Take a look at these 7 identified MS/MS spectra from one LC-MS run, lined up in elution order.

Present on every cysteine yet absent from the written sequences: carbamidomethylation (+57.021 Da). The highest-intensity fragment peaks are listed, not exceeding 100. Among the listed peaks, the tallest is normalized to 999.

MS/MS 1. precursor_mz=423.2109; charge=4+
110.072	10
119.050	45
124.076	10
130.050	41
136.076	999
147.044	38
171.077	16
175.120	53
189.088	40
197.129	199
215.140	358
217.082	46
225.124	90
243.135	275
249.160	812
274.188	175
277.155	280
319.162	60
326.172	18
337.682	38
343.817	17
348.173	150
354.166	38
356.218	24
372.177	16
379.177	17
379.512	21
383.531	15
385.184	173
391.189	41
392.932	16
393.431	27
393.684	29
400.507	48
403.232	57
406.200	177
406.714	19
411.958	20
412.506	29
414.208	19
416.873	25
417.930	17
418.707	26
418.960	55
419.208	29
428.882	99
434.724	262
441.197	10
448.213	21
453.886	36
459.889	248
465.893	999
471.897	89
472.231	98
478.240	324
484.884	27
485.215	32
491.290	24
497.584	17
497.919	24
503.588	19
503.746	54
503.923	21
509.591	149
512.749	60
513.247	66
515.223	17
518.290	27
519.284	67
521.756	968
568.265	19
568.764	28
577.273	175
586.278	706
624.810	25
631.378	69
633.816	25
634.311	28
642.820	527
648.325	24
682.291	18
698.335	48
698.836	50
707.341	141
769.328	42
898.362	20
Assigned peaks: y(1) at 175.12, y(2) at 274.19, y(3) at 403.23, y(5)^2+ at 337.68, y(7)^2+ at 434.72, y(8)^2+ at 478.24, y(8)^3+ at 319.16, y(9)^2+ at 521.76, y(9)^3+ at 348.17, y(10)^2+ at 586.28, y(10)^3+ at 391.19, y(11)^2+ at 642.82, y(11)^3+ at 428.88, y(12)^2+ at 707.34, y(12)^3+ at 471.90, y(13)^3+ at 509.59, b(2) at 277.16, b(3) at 406.20, b(4) at 519.28, b(5) at 648.33, y(9)-H2O^2+ at 512.75, y(9)-NH3^2+ at 513.25, y(10)-H2O^2+ at 577.27, y(11)-H2O^2+ at 633.82, y(11)-NH3^2+ at 634.31, y(12)-H2O^2+ at 698.34, a(2) at 249.16, a(4) at 491.29, parent-H2O^4+ at 418.71, ES-CO internal at 189.09, LE-CO internal at 215.14, ES internal at 217.08, LE-H2O internal at 225.12, LE internal at 243.14, ELE-H2O internal at 354.17, LEL internal at 356.22, ELE internal at 372.18, imm. H at 110.07, imm. Y at 136.08, y(12)^3+ 13C at 472.23, y(12)-H2O^2+ 13C at 698.84
Likeliest peptide: YLELESSGHRN(deam)EVR, probability 0.99
Mods: deamidation on N11 | Protein match: Protein kinase C-binding protein NELL2 (NELL2, Q99435) | Species: Homo sapiens

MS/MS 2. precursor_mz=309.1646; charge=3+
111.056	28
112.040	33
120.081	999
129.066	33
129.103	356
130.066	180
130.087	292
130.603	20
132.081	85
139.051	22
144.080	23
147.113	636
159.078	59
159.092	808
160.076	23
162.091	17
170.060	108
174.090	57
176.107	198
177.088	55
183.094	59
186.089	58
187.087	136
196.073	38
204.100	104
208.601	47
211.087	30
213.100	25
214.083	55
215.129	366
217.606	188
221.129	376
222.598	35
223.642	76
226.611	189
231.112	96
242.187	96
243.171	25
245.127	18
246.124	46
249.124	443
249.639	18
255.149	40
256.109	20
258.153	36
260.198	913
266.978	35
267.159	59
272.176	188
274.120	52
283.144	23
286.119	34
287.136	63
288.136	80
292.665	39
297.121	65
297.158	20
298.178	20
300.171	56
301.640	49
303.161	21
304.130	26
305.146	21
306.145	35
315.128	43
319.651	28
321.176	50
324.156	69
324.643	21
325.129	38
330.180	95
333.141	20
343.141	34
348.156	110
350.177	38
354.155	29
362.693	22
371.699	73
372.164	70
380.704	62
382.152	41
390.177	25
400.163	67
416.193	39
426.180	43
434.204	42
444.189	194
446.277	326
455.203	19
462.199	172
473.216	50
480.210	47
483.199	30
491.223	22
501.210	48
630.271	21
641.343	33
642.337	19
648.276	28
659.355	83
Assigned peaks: y(1) at 147.11, y(2) at 260.20, y(2)^2+ at 130.60, y(3) at 446.28, y(3)^2+ at 223.64, y(4)^2+ at 267.16, b(2) at 249.12, b(3) at 306.15, b(5) at 480.21, y(1)-H2O at 129.10, y(1)-NH3 at 130.09, y(2)-H2O at 242.19, y(2)-NH3 at 243.17, y(3)-NH3^2+ at 215.13, y(4)-H2O^2+ at 258.15, y(6)-H2O at 659.36, y(6)-H2O^2+ at 330.18, y(7)-H2O^2+ at 380.70, b(2)-H2O at 231.11, b(3)-H2O at 288.14, b(5)-H2O at 462.20, b(6)-H2O at 648.28, a(2) at 221.13, parent-H2O^3+ at 303.16, TG internal at 159.08, SW-CO internal at 246.12, SW-H2O internal at 256.11, WI-CO internal at 272.18, SW internal at 274.12, WI internal at 300.17, TGSS internal at 333.14, imm. F at 120.08, imm. W at 159.09
Likeliest peptide: FTGSSWIK, probability 0.99
Mods: none | Protein match: Protein kinase C-binding protein NELL2 (NELL2, Q99435) | Species: Homo sapiens

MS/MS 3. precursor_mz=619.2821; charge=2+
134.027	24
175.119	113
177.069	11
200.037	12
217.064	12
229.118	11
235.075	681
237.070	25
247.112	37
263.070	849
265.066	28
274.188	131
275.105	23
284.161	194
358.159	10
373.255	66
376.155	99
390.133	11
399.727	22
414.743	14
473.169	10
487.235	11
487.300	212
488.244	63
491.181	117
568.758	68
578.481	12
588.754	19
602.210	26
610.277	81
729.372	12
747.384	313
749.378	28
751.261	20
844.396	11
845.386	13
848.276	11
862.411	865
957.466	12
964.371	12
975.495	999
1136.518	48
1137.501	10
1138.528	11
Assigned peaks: y(1) at 175.12, y(2) at 274.19, y(3) at 373.26, y(4) at 487.30, y(6) at 747.38, y(7) at 862.41, y(8) at 975.50, y(6)-H2O at 729.37, y(7)-H2O at 844.40, y(7)-NH3 at 845.39, parent-NH3^2+ at 610.28, LD internal at 229.12, LDE internal at 358.16
Likeliest peptide: TCLDEMNVVR isolated at M+1, probability 0.90
Mods: only the fixed ones | Protein match: Protein kinase C-binding protein NELL2 (NELL2, Q99435) | Species: Homo sapiens

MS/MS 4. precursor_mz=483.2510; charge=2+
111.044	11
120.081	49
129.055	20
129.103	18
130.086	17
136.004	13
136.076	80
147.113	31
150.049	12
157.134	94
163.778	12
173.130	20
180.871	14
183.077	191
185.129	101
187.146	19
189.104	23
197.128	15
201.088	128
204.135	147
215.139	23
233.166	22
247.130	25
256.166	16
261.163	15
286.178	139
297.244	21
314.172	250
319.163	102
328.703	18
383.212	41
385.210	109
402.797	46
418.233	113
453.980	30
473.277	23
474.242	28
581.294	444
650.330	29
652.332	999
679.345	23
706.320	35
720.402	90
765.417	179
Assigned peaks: y(1) at 147.11, y(2) at 204.14, y(3) at 319.16, y(4) at 418.23, y(5) at 581.29, y(6) at 652.33, y(7) at 765.42, y(7)^2+ at 383.21, b(2) at 201.09, b(3) at 314.17, b(4) at 385.21, y(1)-H2O at 129.10, y(1)-NH3 at 130.09, b(2)-H2O at 183.08, a(3) at 286.18, parent-H2O^2+ at 474.24, AL-CO internal at 157.13, AL internal at 185.13, ALA internal at 256.17, imm. Y at 136.08
Likeliest peptide: (ac)-SALAYVDGK, probability 0.99
Mods: acetylation on the N-terminus | Protein match: Protein kinase C-binding protein NELL2 (NELL2, Q99435) | Species: Homo sapiens

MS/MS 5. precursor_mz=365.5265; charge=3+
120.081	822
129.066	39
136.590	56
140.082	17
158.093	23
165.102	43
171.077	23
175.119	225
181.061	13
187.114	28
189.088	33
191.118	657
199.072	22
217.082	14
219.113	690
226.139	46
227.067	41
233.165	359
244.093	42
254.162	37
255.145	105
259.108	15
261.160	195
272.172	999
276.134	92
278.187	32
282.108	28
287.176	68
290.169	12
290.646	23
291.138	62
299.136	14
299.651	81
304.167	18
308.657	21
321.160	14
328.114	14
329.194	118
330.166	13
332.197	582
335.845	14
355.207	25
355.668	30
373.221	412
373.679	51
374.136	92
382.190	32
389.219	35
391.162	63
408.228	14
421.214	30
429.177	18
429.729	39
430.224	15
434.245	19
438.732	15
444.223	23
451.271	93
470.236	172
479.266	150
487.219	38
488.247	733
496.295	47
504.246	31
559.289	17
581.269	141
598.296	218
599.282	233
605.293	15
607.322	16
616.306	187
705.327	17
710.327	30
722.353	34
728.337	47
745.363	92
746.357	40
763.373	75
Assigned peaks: y(1) at 175.12, y(2) at 272.17, y(2)^2+ at 136.59, y(3) at 373.22, y(3)^2+ at 187.11, y(4) at 488.25, y(5) at 616.31, y(5)^2+ at 308.66, y(6) at 763.37, y(6)^2+ at 382.19, y(7)^2+ at 438.73, b(2) at 219.11, b(3) at 332.20, b(4) at 479.27, b(5) at 607.32, b(6) at 722.35, y(1)-NH3 at 158.09, y(2)-H2O at 254.16, y(2)-NH3 at 255.15, y(3)-H2O at 355.21, y(4)-H2O at 470.24, y(5)-H2O at 598.30, y(5)-NH3 at 599.28, y(5)-H2O^2+ at 299.65, y(6)-H2O at 745.36, y(6)-NH3^2+ at 373.68, y(7)-H2O^2+ at 429.73, y(7)-NH3^2+ at 430.22, b(6)-NH3 at 705.33, a(2) at 191.12, a(4) at 451.27, DT-CO internal at 189.09, DT-H2O internal at 199.07, DT internal at 217.08, FL-CO internal at 233.17, QD internal at 244.09, FL internal at 261.16, FQ internal at 276.13, LFQ internal at 389.22, FQD internal at 391.16, FLF internal at 408.23, LFQD internal at 504.25, imm. F at 120.08
Likeliest peptide: AFLFQDTPR, probability 0.99
Mods: none | Protein match: Protein kinase C-binding protein NELL2 (NELL2, Q99435) | Species: Homo sapiens

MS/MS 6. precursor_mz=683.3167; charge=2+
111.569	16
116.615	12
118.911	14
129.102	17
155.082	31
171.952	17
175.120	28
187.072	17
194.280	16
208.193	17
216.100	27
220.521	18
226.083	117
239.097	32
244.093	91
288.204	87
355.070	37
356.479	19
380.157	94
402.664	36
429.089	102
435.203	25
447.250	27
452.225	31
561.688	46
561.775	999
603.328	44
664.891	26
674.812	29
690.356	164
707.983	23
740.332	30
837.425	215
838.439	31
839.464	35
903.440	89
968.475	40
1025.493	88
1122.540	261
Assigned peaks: y(1) at 175.12, y(2) at 288.20, y(4) at 603.33, y(5) at 690.36, y(6) at 837.43, y(7) at 968.48, y(8) at 1025.49, y(9) at 1122.54, y(9)^2+ at 561.78, b(2) at 244.09, b(2)-H2O at 226.08, b(4)-H2O at 380.16, a(2) at 216.10, parent-NH3^2+ at 674.81, PG internal at 155.08
Likeliest peptide: ENPGMFSWEIR, probability 0.99
Mods: none

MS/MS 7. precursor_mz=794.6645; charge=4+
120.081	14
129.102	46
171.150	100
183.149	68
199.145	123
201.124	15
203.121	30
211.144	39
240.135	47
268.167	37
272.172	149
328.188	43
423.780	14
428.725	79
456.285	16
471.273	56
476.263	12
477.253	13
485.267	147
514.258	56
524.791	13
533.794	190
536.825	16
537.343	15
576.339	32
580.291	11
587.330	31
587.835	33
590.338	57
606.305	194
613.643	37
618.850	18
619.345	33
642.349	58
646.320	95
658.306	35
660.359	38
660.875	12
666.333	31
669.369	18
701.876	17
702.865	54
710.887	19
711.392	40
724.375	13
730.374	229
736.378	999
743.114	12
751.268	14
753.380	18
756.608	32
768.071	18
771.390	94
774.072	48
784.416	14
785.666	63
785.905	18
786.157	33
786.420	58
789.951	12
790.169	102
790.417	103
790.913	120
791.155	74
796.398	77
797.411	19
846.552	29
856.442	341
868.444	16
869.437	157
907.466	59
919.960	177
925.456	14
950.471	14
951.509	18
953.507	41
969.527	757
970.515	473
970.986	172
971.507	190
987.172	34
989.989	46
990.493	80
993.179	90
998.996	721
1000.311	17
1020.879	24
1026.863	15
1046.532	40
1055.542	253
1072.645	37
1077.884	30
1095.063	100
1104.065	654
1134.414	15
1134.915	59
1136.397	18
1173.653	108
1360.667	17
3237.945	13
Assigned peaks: y(11)^2+ at 646.32, y(12)^2+ at 702.87, y(14)^2+ at 869.44, y(15)^2+ at 919.96, y(15)^3+ at 613.64, y(17)^2+ at 999.00, y(17)^3+ at 666.33, y(18)^2+ at 1055.54, y(19)^2+ at 1104.07, y(19)^3+ at 736.38, y(20)^3+ at 774.07, y(24)^3+ at 907.47, y(26)^3+ at 993.18, b(2) at 199.15, b(3) at 328.19, b(4) at 456.29, b(8) at 856.44, b(8)^2+ at 428.73, b(9) at 969.53, b(9)^2+ at 485.27, b(10)^2+ at 533.79, b(11)^2+ at 590.34, b(12)^2+ at 618.85, b(13)^2+ at 669.37, y(1)-H2O at 129.10, y(17)-H2O^2+ at 989.99, y(18)-H2O^2+ at 1046.53, y(19)-H2O^2+ at 1095.06, b(5)-H2O^2+ at 268.17, b(9)-H2O at 951.51, b(9)-H2O^2+ at 476.26, b(10)-H2O^2+ at 524.79, b(13)-H2O^2+ at 660.36, b(14)-H2O^2+ at 710.89, a(2) at 171.15, parent-H2O^4+ at 790.17, LP-CO internal at 183.15, LP internal at 211.14, imm. F at 120.08, parent-H2O^4+ 13C at 790.42, y(17)-H2O^2+ 13C at 990.49
Likeliest peptide: VVEKPSTDLPLGTTFWLGQRNNAHGYFK, probability 0.99
Mods: none | Protein match: Protein kinase C-binding protein NELL2 (NELL2, Q99435) | Species: Homo sapiens

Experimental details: Sample source (organism): Homo sapiens. The protease here was trypsin. MS2 fragmentation method: HCD.